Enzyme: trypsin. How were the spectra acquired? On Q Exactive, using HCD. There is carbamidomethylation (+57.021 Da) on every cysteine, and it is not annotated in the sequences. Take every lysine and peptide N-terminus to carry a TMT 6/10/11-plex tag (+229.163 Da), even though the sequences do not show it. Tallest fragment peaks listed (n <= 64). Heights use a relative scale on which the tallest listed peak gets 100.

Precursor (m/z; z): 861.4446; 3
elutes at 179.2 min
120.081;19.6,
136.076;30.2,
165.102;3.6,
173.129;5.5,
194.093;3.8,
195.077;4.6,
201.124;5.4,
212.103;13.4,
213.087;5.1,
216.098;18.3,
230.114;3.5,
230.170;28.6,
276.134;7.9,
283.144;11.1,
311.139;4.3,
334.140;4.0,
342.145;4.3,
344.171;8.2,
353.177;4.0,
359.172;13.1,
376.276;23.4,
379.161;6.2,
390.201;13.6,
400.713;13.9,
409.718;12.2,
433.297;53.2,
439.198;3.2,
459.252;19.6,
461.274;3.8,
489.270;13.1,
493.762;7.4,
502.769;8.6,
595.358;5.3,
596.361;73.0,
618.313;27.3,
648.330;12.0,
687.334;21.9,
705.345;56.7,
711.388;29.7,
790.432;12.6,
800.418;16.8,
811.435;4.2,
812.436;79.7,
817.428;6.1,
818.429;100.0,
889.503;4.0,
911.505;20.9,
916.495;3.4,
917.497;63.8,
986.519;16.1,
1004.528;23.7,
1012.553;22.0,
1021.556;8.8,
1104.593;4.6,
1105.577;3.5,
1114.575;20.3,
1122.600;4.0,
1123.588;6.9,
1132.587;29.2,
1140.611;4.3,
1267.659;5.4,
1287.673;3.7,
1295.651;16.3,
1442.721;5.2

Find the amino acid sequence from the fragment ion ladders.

With a charge of 3+, the precursor at m/z 861.4446 amounts to 2581.312 Da as a neutral molecule.

Start at 19.018 (water plus a proton) and follow the y series from the C-terminus:
y1 376.276: +357.258 = K(+229.16)
y2 433.297: +57.021 = G
y3 596.361: +163.064 = Y
y4 711.388: +115.027 = D
y5 812.436: +101.048 = T
y6 911.505: +99.069 = V
y7 1012.553: +101.048 = T
y8 1140.611: +128.058 = Q
y9 1287.673: +147.062 = F
Subtracting the last y ion from MH+: 1294.65 = an unassigned stretch

The b-ion series, read from the N-terminus, with a start of 1.007 (one proton):
b1 390.201: +389.194 = C(+57.02) with the terminal +229.16
b2 489.270: +99.069 = V
b3 618.313: +129.043 = E
b4 705.345: +87.032 = S
b5 818.429: +113.084 = L/I
b6 917.497: +99.068 = V
b7 1004.528: +87.031 = S
b8 1132.587: +128.059 = Q
b9 1295.651: +163.064 = Y
b10 1442.721: +147.070 = F

The peptide assignment is CVESLVSQYFQTVTDYGK, for which the calculated mass is 2581.314 Da. Caveat: nothing in these steps tells L from I.

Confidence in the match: 0.99
Fragment ions: 376.276 = y1, 433.297 = y2, 596.361 = y3, 711.388 = y4, 812.436 = y5, 911.505 = y6, 1012.553 = y7, 1140.611 = y8, 1287.673 = y9, 390.201 = b1, 489.270 = b2, 618.313 = b3, 705.345 = b4, 818.429 = b5, 917.497 = b6, 1004.528 = b7, 1132.587 = b8, 1295.651 = b9, 1442.721 = b10, 1122.600 = y8-H2O, 1123.588 = y8-NH3, 687.334 = b4-H2O, 800.418 = b5-H2O, 986.519 = b7-H2O, 1114.575 = b8-H2O, 461.274 = a2, 790.432 = a5, 889.503 = a6, 1104.593 = a8, 1267.659 = a9, 173.129 = SL-CO internal, 201.124 = SL internal, 212.103 = QT-H2O internal, 216.098 = SQ internal, 230.114 = QT internal, 276.134 = FQ internal, 283.144 = YF-CO internal, 311.139 = YF internal, 379.161 = SQY internal, 439.198 = QYF internal, 120.081 = Imm-F, 136.076 = Imm-Y, 230.170 = whole tag